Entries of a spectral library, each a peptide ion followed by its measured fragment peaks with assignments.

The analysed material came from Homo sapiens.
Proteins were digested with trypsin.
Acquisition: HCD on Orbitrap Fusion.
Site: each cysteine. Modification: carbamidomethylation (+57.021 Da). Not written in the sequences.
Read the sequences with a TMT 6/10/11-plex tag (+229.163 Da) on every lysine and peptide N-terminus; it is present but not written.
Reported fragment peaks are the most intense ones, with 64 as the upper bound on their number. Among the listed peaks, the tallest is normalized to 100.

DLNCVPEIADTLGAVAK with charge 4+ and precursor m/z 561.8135
```
1. ion at 110.071, 9
2. ion at 133.043, 16 "immonium C(cam)"
3. ion at 136.076, 12
4. ion at 143.118, 4
5. ion at 173.453, 7
6. ion at 173.462, 12
7. ion at 199.108, 9 "internal PE-CO"
8. ion at 227.102, 32 "internal PE"
9. ion at 230.170, 12 "tag ion"
10. ion at 273.694, 4 "y3^2"
11. ion at 286.665, 14
12. ion at 295.178, 16
13. ion at 315.195, 5
14. ion at 321.176, 17
15. ion at 340.186, 18 "internal PEI"
16. ion at 345.197, 7 "b1"
17. ion at 366.681, 16
18. ion at 376.275, 54 "y1"
19. ion at 385.721, 8
20. ion at 401.202, 4 "internal IADT"
21. ion at 411.225, 6 "internal PEIA"
22. ion at 429.238, 5
23. ion at 447.313, 100 "y2"
24. ion at 458.281, 15 "b2"
25. ion at 463.308, 15
26. ion at 504.334, 12
27. ion at 526.252, 14 "internal PEIAD"
28. ion at 546.381, 30 "y3"
29. ion at 556.639, 7
30. ion at 572.324, 42 "b3"
31. ion at 576.393, 11
32. ion at 591.307, 5
33. ion at 602.298, 12
34. ion at 609.287, 10
35. ion at 615.366, 5
36. ion at 617.418, 12 "y4"
37. ion at 627.300, 8 "internal PEIADT"
38. ion at 633.377, 15
39. ion at 641.346, 50
40. ion at 674.440, 50 "y5"
41. ion at 698.459, 11
42. ion at 704.359, 19 "a4"
43. ion at 707.413, 9 "y12^2"
44. ion at 715.383, 9
45. ion at 732.355, 69 "b4"
46. ion at 740.403, 4
47. ion at 770.434, 4
48. ion at 787.522, 13 "y6"
49. ion at 797.403, 8
50. ion at 803.428, 7 "a5"
51. ion at 828.464, 7
52. ion at 829.464, 14
53. ion at 831.422, 40 "b5"
54. ion at 857.470, 5
55. ion at 868.441, 6
56. ion at 888.572, 9 "y7"
57. ion at 897.484, 4
58. ion at 915.499, 12
59. ion at 992.523, 4
60. ion at 993.531, 7
61. ion at 1003.601, 12 "y8"
62. ion at 1057.517, 7 "b7"
63. ion at 1074.636, 13 "y9"
64. ion at 1187.715, 4 "y10"
```
Match confidence: 0.99

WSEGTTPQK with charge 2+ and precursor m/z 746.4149
```
1. ion at 101.071, 10 "immonium Q"
2. ion at 110.071, 11
3. ion at 120.080, 8
4. ion at 136.076, 34
5. ion at 173.149, 8
6. ion at 173.457, 50
7. ion at 175.119, 15
8. ion at 176.159, 9
9. ion at 230.170, 100 "tag ion"
10. ion at 248.180, 16
11. ion at 256.149, 8
12. ion at 292.126, 16
13. ion at 310.136, 7
14. ion at 376.276, 58 "y1"
15. ion at 388.255, 15 "a1"
16. ion at 414.753, 8
17. ion at 416.248, 22 "b1"
18. ion at 437.271, 11
19. ion at 460.261, 7
20. ion at 503.282, 9 "b2"
21. ion at 555.869, 11
22. ion at 559.328, 13
23. ion at 601.388, 66 "y3"
24. ion at 611.324, 13
25. ion at 632.322, 21 "b3"
26. ion at 643.386, 7
27. ion at 658.362, 7
28. ion at 673.370, 50
29. ion at 689.346, 7 "b4"
30. ion at 702.433, 17 "y4"
31. ion at 710.394, 12
32. ion at 724.400, 19
33. ion at 728.444, 7
34. ion at 729.447, 10
35. ion at 737.411, 15 "precursor-H2O^2"
36. ion at 770.462, 10
37. ion at 790.392, 16 "b5"
38. ion at 823.476, 14
39. ion at 836.434, 20
40. ion at 847.415, 6
41. ion at 860.500, 24 "y6"
42. ion at 863.447, 8 "a6"
43. ion at 873.426, 7 "b6-H2O"
44. ion at 891.440, 33 "b6"
45. ion at 919.474, 8
46. ion at 937.482, 9
47. ion at 938.485, 10
48. ion at 943.527, 9
49. ion at 944.516, 9
50. ion at 961.534, 10
51. ion at 989.544, 10 "y7"
52. ion at 1042.587, 8
53. ion at 1065.534, 15
54. ion at 1076.575, 37 "y8"
55. ion at 1134.568, 6
56. ion at 1155.676, 7
57. ion at 1262.654, 18
58. ion at 1316.676, 7
59. ion at 1319.688, 8
60. ion at 1333.695, 13
61. ion at 1334.698, 37
62. ion at 1335.696, 46
63. ion at 1336.700, 48
64. ion at 1337.705, 59
```
Match confidence: 0.99

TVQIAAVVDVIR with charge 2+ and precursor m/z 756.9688
```
1. ion at 110.071, 20
2. ion at 120.081, 20
3. ion at 136.075, 15
4. ion at 173.455, 84
5. ion at 173.465, 28
6. ion at 175.119, 36 "y1"
7. ion at 230.170, 100 "tag ion"
8. ion at 248.181, 52
9. ion at 271.176, 11 "y2-NH3"
10. ion at 304.689, 12
11. ion at 313.243, 10
12. ion at 331.217, 19 "b1"
13. ion at 361.231, 11
14. ion at 376.275, 84
15. ion at 387.270, 26 "y3"
16. ion at 407.254, 12
17. ion at 429.118, 35
18. ion at 430.285, 13 "b2"
19. ion at 489.362, 11
20. ion at 489.782, 49
21. ion at 490.321, 10
22. ion at 505.318, 24
23. ion at 539.340, 11
24. ion at 558.346, 22 "b3"
25. ion at 562.340, 37
26. ion at 574.836, 33
27. ion at 578.344, 10
28. ion at 608.371, 9
29. ion at 618.406, 11
30. ion at 633.327, 24
31. ion at 671.431, 16 "b4"
32. ion at 675.427, 17
33. ion at 703.354, 11
34. ion at 716.392, 11
35. ion at 721.456, 11
36. ion at 724.423, 15
37. ion at 725.431, 52
38. ion at 735.914, 30
39. ion at 748.460, 20 "precursor-NH3^2"
40. ion at 748.904, 12
41. ion at 751.082, 12
42. ion at 813.506, 28 "b6"
43. ion at 820.421, 10
44. ion at 835.453, 18
45. ion at 836.456, 19
46. ion at 842.507, 16 "y8"
47. ion at 865.971, 12
48. ion at 906.488, 25
49. ion at 912.574, 15 "b7"
50. ion at 955.596, 11 "y9"
51. ion at 964.000, 10
52. ion at 992.559, 25
53. ion at 1004.595, 10
54. ion at 1020.564, 17
55. ion at 1056.061, 14
56. ion at 1056.565, 36
57. ion at 1064.567, 14
58. ion at 1083.657, 24 "y10"
59. ion at 1126.669, 18 "b9"
60. ion at 1182.720, 25 "y11"
61. ion at 1354.807, 12
62. ion at 1355.818, 35
63. ion at 1356.793, 22
64. ion at 1358.821, 26
```
Match confidence: 0.99